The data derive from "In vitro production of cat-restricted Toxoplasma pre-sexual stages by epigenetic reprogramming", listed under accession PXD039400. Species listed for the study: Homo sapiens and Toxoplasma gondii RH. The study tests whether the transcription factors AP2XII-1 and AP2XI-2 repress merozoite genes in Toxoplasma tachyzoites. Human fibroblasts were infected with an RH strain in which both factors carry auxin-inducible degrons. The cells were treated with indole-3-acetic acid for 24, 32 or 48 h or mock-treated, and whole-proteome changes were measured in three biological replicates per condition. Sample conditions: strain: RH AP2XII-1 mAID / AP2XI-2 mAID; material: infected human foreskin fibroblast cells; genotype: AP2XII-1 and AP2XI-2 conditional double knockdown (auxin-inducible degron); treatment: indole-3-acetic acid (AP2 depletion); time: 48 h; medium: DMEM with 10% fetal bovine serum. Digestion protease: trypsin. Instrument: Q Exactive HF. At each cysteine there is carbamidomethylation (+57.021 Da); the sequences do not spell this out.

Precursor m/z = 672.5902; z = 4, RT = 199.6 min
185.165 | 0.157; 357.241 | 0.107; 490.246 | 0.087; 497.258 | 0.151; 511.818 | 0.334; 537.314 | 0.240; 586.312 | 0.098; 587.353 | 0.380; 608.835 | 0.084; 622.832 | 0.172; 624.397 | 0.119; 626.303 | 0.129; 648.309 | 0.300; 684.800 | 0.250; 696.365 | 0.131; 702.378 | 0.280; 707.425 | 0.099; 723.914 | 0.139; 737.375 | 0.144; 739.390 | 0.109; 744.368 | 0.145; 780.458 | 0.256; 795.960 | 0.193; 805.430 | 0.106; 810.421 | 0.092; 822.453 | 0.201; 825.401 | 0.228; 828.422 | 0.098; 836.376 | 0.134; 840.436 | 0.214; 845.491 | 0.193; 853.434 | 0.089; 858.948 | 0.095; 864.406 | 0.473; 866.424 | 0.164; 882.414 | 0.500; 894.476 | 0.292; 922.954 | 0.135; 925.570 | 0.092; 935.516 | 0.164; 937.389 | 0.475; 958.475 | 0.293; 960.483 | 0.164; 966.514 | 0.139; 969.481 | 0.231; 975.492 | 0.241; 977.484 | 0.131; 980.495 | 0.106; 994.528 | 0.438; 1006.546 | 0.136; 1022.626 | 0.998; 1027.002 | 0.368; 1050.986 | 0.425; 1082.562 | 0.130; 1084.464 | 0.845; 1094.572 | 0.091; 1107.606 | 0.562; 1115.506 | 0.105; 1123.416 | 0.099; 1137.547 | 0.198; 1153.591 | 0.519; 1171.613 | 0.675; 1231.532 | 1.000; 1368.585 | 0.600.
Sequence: IVTTGYHALHLIHFFTCGEDEVK, high
Mods: only the fixed ones; Calculated monoisotopic mass: 2686.3214 Da; Intensity explained: 26%; Cleavages seen: 8 of 22; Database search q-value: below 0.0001; Species: Toxoplasma gondii; Neutral mass: 2686.332 Da; Order not fixed by the main ion series: I1-Y6, L9-I12, T16-E19, D20-K23
Peak labels: 185.17 is a2, 490.25 is y4, 684.80 is y11++, 922.95 is y15++, 937.39 is y8, 958.48 is y16++, 1027.00 is y17++, 1084.46 is y9, 1231.53 is y10, 1368.59 is y11
Probable co-eluting peptide: TEAEIAHIALETLEGHQR [z=3] - 497.26 is y4, 626.30 is y5, 739.39 is y6, 840.44 is y7, 969.48 is y8, 1082.56 is y9, 1153.59 is y10